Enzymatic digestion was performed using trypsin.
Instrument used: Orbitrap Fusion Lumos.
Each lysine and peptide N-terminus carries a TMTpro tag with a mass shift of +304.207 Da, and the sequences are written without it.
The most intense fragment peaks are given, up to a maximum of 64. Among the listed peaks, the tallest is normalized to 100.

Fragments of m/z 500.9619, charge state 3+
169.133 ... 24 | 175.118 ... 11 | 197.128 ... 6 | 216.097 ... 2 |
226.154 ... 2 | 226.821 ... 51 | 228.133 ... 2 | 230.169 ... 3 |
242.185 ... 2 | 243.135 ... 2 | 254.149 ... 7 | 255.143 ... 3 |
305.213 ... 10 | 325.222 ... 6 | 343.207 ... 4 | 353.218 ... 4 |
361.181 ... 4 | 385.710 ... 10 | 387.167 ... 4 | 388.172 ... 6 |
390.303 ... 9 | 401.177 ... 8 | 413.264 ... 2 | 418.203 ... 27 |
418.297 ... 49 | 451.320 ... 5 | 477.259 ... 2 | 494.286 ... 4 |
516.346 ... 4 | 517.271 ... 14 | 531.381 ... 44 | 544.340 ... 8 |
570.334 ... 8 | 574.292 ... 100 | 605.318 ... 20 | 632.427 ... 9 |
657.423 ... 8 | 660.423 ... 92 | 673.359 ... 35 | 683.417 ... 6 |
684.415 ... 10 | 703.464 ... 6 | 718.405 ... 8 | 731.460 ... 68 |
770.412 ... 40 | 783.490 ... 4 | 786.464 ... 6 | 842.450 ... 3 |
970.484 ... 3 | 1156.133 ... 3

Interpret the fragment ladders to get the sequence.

The precursor has m/z 500.9619 and charge 3+, which gives a neutral mass of 1499.864 Da.

Take water plus a proton (19.018) as the start and read the y series from the C-terminus:
y1 175.118: +156.100 = R
y? 361.181: +186.063 = a mass that would fit W, or A + D, or E + G
y? 418.203: +57.022 = G
y? 517.271: +99.068 = V
y? 574.292: +57.021 = G
y? 673.359: +99.067 = V
y? 770.412: +97.053 = P
y? 970.484: +200.072 = a mass that would fit A + E, or C + P
MH+ - last y ion: 530.39 = perhaps L/I + L/I, after taking off the terminal +304.21

Start at 1.007 (a proton) and follow the b series from the N-terminus:
b1 418.297: +417.290 = L/I with the terminal +304.21
b2 531.381: +113.084 = L/I
b3 660.423: +129.042 = E
b4 731.460: +71.037 = A

These steps get as far as LLEAPVGVG[186.063 Da]R, leaving the gaps open. I and L are not distinguished.

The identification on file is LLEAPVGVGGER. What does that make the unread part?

GE weighs 186.064, for the gap of 186.063.
Its calculated mass is 1499.863 Da, and the precursor gives 1499.864.

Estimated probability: 0.99
Matched peaks:
| m/z | ion |
|---|---|
| 169.133 | int. PV-CO |
| 175.118 | y1+ |
| 197.128 | int. PV |
| 243.135 | int. LE |
| 254.149 | int. PVG |
| 305.213 | intact tag |
| 353.218 | int. PVGV |
| 361.181 | y3+ |
| 385.710 | y8++ |
| 390.303 | a1+ |
| 401.177 | y4-NH3+ |
| 418.203 | y4+ |
| 418.297 | b1+ |
| 517.271 | y5+ |
| 531.381 | b2+ |
| 574.292 | y6+ |
| 632.427 | a3+ |
| 660.423 | b3+ |
| 673.359 | y7+ |
| 703.464 | a4+ |
| 731.460 | b4+ |
| 770.412 | y8+ |
| 970.484 | y10+ |
Another precursor seems to contribute: DGQIVLNIAPR, 3+, precursor 500.63. Ions: y3+ 343.207, b2+ 477.259, y5+ 570.334, b3+ 605.318, y6+ 683.417, b4+ 718.405